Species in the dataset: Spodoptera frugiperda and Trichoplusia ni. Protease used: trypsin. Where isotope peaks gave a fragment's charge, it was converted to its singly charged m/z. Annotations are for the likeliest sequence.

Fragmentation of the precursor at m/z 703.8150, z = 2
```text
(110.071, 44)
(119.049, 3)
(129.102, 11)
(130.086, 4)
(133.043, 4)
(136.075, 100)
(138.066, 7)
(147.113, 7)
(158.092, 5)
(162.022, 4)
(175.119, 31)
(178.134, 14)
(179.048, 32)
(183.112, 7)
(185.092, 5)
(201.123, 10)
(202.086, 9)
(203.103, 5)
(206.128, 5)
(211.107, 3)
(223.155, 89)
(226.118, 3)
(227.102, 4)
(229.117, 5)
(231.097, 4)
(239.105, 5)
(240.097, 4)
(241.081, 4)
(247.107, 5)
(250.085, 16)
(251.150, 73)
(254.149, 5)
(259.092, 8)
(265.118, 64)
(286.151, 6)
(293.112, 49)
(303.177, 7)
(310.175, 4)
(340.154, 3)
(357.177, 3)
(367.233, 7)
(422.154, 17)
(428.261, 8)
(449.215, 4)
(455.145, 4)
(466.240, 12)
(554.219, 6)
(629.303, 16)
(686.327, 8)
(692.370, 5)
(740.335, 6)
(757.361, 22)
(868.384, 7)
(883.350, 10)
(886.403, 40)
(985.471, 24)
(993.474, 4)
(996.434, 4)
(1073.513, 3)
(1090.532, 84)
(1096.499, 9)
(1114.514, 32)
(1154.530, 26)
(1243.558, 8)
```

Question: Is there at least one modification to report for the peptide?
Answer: No, there is none to report.

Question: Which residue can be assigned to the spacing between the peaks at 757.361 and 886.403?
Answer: Observed 129.042, residue mass 129.043, matched to glutamate (E).

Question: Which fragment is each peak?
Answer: 136.075: Imm-Y; 265.118: a2+; 293.112: b2+; 886.403: y6+; 1114.514: y8+; 175.119: y1+; 985.471: y7+; 757.361: y5+; 422.154: b3+; 629.303: y4+; 466.240: y3+; 201.123: internal EV-CO; 1096.499: y8-H2O+; 259.092: internal EE; 1243.558: y9+; 303.177: y2+; 286.151: y2-NH3+; 740.335: y5-NH3+; 229.117: internal EV; 158.092: y1-NH3+; 231.097: internal EE-CO; 241.081: internal EE-H2O; 449.215: y3-NH3+; 211.107: internal EV-H2O; 357.177: internal VEQ

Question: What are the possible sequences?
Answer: {"YEEVEQYYQR": "99%"}

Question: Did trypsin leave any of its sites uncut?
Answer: No.

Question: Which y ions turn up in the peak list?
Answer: y1, y2, y3, y4, y5, y6, y7, y8 and y9.

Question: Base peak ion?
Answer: The peak at m/z 136.075 is the ion Imm-Y, which here means the immonium ion of tyrosine.